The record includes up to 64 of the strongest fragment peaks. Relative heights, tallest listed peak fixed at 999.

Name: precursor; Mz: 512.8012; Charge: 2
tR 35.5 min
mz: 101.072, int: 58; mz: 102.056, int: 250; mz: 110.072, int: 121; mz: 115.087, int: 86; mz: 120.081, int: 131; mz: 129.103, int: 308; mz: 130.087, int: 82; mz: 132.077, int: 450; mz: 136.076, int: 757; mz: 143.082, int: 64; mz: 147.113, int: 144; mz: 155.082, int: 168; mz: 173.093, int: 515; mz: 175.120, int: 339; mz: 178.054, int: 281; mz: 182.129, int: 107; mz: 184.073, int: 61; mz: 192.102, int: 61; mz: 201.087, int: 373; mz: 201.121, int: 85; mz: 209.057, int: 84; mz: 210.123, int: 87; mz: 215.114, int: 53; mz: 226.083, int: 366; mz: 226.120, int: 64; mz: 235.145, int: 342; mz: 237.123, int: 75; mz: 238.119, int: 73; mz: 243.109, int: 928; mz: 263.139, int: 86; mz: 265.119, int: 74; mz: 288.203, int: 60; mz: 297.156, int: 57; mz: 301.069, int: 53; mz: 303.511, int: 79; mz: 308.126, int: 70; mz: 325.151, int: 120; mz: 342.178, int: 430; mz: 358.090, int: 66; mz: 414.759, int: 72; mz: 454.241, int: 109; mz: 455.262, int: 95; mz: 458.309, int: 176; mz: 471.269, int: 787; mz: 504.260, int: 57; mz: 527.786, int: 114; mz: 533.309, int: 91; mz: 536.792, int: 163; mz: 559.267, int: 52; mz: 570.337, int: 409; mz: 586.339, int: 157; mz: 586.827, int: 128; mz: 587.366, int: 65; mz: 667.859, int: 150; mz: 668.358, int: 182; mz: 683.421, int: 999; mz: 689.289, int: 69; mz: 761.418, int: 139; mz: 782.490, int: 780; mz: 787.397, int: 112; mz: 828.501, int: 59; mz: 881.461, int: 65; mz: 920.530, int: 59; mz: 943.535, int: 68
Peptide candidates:
* NQVLVPQAR (confident)
PTMs: none; Formula: C44H77N15O13; Precursor error: +5.2 ppm; Explained intensity: 44%; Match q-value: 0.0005; Neutral mass: 1023.588 Da; Order not fixed by the main ion series: N1-Q2, P6-A8
Interpreted peaks:
m/z 683.421: y6
m/z 243.109: b2
m/z 471.269: y4
m/z 782.490: y7
m/z 342.178: b3
m/z 570.337: y5
m/z 226.083: b2-NH3
m/z 175.120: y1
m/z 325.151: b3-NH3
m/z 454.241: y4-NH3
m/z 455.262: b4
m/z 226.120: internal PQ
m/z 101.072: imm Q
m/z 297.156: internal PQA
m/z 215.114: a2

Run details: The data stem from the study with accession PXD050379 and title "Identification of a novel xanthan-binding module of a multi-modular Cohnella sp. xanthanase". Sample species: Cohnella sp. Recorded for this sample: strain: 56 VKM B-36720; genome: JAZDQE000000000; material: culture supernatant (secretome); extract: in-gel tryptic digest. Protein digestion was performed with trypsin. Mass spectrometer: Q Exactive HF. Fragmentation method: HCD.